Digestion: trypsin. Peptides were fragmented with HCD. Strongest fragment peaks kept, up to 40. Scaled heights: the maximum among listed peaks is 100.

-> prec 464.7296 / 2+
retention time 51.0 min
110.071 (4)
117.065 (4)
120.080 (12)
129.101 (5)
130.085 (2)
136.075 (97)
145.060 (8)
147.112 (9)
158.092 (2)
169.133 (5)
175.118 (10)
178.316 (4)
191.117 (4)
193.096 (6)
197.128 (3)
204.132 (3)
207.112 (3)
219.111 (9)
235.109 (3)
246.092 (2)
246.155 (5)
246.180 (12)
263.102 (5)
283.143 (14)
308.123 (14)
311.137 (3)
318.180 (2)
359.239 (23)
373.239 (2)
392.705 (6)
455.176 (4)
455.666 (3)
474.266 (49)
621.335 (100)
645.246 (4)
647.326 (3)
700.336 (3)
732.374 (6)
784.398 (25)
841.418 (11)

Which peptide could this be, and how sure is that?
SGYFDLAR
Confidence: very strong, 99%

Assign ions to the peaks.
117.065 a2
120.080 imm(F)
136.075 imm(Y)
145.060 b2
158.092 y1-NH3
175.118 y1
235.109 FD-CO internal
246.155 y2
263.102 FD internal
283.143 YF-CO internal
308.123 b3
311.137 YF internal
359.239 y3
392.705 y6++
474.266 y4
621.335 y5
784.398 y6
841.418 y7

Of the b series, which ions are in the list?
b2 and b3.

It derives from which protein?
Vacuolar ATPase assembly protein VMA22 (FGENESH: predicted gene_3.282, A0A0K3CBP9, Rhodotorula toruloides), residues 46 to 53.